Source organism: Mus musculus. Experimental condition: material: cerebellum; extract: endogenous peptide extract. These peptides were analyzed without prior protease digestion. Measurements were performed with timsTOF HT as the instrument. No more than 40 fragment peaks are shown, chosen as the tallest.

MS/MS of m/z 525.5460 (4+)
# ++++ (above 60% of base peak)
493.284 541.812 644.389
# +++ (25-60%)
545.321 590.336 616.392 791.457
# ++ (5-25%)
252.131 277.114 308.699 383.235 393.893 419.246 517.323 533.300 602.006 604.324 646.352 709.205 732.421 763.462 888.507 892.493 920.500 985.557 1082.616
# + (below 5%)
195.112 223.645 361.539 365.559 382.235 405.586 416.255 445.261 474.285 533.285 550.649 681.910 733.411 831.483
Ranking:
* AGRIFVFEPPPGVKANMLR - 99%
Elemental formula: C97H155N27O23S; Theoretical neutral mass: 2098.1510 Da; Matched intensity: 88%; Bonds covered: 12 of 18; Protein match: Cytoplasmic dynein 1 heavy chain 1 (Dync1h1, Q9JHU4); Taxon: Mus musculus; Order not shown by the fragments: A1-F5, M17-R19
Peak labels:
195.112 PP internal
361.539 y_10+++
393.893 y_11+++
419.246 y_3
474.285 GRIF internal
493.284 y_9++
517.323 a_5
533.285 y_4
533.300 y_10-NH3++
541.812 y_10++
545.321 b_5
590.336 y_11++
604.324 y_5
616.392 a_6
644.389 b_6
646.352 y_12-NH3++
732.421 y_6
763.462 a_7
791.457 b_7
831.483 y_7
888.507 y_8
920.500 b_8
985.557 y_9
1082.616 y_10